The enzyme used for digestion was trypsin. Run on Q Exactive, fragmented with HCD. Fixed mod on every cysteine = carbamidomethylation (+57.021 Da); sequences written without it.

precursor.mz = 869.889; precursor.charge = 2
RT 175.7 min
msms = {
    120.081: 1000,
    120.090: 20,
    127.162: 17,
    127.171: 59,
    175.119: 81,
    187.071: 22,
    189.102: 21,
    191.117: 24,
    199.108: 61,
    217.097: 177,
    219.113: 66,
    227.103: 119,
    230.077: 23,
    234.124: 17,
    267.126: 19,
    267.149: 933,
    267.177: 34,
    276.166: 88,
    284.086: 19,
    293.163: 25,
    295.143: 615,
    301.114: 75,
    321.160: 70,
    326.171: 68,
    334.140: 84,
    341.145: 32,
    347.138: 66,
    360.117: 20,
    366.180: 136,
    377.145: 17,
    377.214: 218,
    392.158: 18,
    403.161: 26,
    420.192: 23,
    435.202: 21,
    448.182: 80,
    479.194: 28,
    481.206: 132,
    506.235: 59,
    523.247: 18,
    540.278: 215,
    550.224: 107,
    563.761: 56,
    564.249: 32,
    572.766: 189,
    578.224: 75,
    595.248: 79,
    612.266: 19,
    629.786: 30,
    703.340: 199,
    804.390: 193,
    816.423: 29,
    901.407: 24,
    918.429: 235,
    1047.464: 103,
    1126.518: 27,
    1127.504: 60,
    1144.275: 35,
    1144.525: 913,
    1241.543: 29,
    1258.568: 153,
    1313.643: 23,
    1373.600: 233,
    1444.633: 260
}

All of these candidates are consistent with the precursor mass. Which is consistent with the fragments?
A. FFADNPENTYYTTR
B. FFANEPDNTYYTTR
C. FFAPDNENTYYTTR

A, which is FFADNPENTYYTTR. Tally of matched b and y ions: 18 for A, 11 for B and 12 for C.

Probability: 99%
Peak annotations:
mz,ion
120.081,imm(F)
267.149,a2
1144.525,y9
295.143,b2
1444.633,y12
918.429,y7
1373.600,y11
377.214,y3
540.278,y4
703.340,y5
804.390,y6
572.766,y9^2
1258.568,y10
366.180,b3
481.206,b4
227.103,internal PE
1047.464,y8
276.166,y2
334.140,internal FAD
175.119,y1
448.182,internal FADN
595.248,b5
301.114,internal ADN
578.224,b5-NH3
219.113,internal FA
199.108,internal PE-CO
1127.504,y9-NH3
563.761,y9-H2O^2
341.145,internal NPE
564.249,y9-NH3^2
629.786,y10^2
1241.543,y10-NH3
1126.518,y9-H2O
191.117,internal FA-CO
901.407,y7-NH3
230.077,internal DN
187.071,internal AD
523.247,y4-NH3